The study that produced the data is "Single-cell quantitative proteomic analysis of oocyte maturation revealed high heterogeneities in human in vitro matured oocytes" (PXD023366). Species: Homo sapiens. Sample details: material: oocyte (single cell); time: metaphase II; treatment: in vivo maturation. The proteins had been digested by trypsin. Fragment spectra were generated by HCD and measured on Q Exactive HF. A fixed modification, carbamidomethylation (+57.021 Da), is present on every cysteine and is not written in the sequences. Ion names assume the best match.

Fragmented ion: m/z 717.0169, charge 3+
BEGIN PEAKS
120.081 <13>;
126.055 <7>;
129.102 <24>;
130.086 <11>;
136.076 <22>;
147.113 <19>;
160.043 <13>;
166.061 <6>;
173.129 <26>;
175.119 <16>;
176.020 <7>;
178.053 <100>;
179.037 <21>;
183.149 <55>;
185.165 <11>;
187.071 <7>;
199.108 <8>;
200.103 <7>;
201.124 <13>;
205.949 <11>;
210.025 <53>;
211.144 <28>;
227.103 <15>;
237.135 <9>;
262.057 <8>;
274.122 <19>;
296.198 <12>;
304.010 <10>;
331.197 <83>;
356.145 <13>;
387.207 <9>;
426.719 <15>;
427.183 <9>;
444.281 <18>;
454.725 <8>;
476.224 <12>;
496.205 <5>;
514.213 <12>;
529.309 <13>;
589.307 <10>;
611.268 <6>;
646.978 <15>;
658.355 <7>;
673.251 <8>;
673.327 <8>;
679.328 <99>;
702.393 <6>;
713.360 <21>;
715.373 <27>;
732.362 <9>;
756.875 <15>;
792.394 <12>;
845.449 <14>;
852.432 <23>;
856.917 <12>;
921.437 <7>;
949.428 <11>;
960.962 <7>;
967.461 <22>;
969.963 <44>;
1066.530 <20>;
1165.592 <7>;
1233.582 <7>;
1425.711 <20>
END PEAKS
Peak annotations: 175.12 = y1; 529.31 = y5; 658.36 = y6; 715.37 = y7; 852.43 = y8; 426.72 = y8++; 967.46 = y9; 1066.53 = y10; 1165.59 = y11; 1425.71 = y13; 713.36 = y13++; 756.88 = y14++; 792.39 = y15++; 856.92 = y16++; 921.44 = y17++; 969.96 = y18++; 646.98 = y18+++; 679.33 = y19+++; 211.14 = b2; 960.96 = y18-H2O++; 183.15 = a2; 356.15 = int PEE; 427.18 = int PEEA; 514.21 = int PEEAS; 611.27 = int PPEEAS; 136.08 = Imm-Y
Candidate: LPPEEASPYVVDHGESGPLR
Estimated probability: 90%
Runners-up: none
Modified residues: none; Elemental formula: C95H145N25O32; Precursor mass error: -9.2 ppm; Cleavages seen: 15 of 19; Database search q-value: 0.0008; Taxon: Homo sapiens; Stretches of unproven order: P8-Y9, S16-L19